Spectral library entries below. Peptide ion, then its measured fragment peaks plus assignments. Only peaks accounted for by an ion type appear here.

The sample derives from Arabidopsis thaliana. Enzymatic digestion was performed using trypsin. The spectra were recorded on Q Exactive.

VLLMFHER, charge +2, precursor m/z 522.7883
(84.045 8) [immonium E-H2O]
(86.097 100) [immonium L/I]
(102.055 7) [immonium E]
(110.071 8) [immonium H]
(120.081 8) [immonium F]
(158.092 1) [y1-NH3]
(175.119 25) [y1]
(185.164 45) [a2]
(213.159 26) [b2]
(304.161 14) [y2]
(351.163 1) [y5-H2O²⁺]
(701.318 1) [y5-H2O]
(702.305 11) [y5-NH3]
(719.328 23) [y5]
(832.412 39) [y6]
(945.503 7) [y7]
How sure: 0.99

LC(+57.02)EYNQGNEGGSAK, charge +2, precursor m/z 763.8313
(129.103 34) [y1-H2O]
(130.086 15) [y1-NH3]
(133.043 25) [immonium C(cam)]
(136.076 30) [immonium Y]
(147.113 37) [y1]
(218.150 19) [y2]
(246.128 25) [a2]
(262.085 29) [int C(+57.02)E-CO]
(274.121 88) [b2]
(290.080 68) [int C(+57.02)E]
(305.181 15) [y3]
(362.204 16) [y4]
(403.163 41) [b3]
(419.226 74) [y5]
(453.141 23) [int C(+57.02)EY]
(530.260 8) [y6-H2O]
(548.265 29) [y6]
(662.304 23) [y7]
(719.329 100) [y8]
(829.372 4) [y9-H2O]
(830.370 42) [y9-NH3]
(847.396 22) [y9]
(944.413 16) [y10-NH3]
(961.437 55) [y10]
(1124.493 43) [y11]
(1236.519 4) [y12-NH3]
(1253.552 23) [y12]
How sure: 0.99

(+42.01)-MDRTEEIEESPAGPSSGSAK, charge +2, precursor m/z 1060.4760
(147.113 19) [y1]
(218.150 14) [y2]
(226.118 23) [int PAG]
(305.182 23) [y3]
(362.204 34) [y4]
(449.234 37) [y5]
(633.319 66) [y7]
(675.273 13) [b5]
(690.342 100) [y8]
(804.319 53) [b6]
(840.410 5) [y10-H2O]
(858.429 92) [y10]
(916.430 12) [y18²⁺]
(917.401 35) [b7]
(945.459 23) [y11]
(1046.441 56) [b8]
(1051.479 6) [prec-H2O²⁺]
(1051.967 30) [prec-NH3²⁺]
(1175.481 70) [b9]
(1203.555 10) [y13]
(1234.517 38) [a10]
(1244.513 25) [b10-H2O]
(1262.520 98) [b10]
(1402.621 67) [a12]
(1430.605 60) [b12]
(1459.630 6) [a13]
(1487.633 71) [b13]
How sure: 0.99

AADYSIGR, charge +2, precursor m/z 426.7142
(60.045 1) [immonium S]
(86.097 45) [immonium L/I]
(88.040 1) [immonium D]
(112.087 8) [immonium R-NH3]
(115.087 100) [a2]
(136.076 54) [immonium Y]
(143.081 56) [b2]
(143.117 9) [int IG-CO]
(158.093 9) [y1-NH3]
(159.076 3) [int AD-CO]
(171.113 1) [int IG]
(175.119 33) [y1]
(187.071 3) [int AD]
(215.114 13) [y2-NH3]
(232.140 11) [y2]
(251.103 25) [int YS]
(258.109 20) [b3]
(279.099 1) [int DY]
(328.197 1) [y3-NH3]
(345.224 14) [y3]
(348.119 5) [int DYS-H2O]
(366.131 3) [int DYS]
(432.256 49) [y4]
(595.319 48) [y5]
(710.347 34) [y6]
(781.382 3) [y7]
How sure: 0.99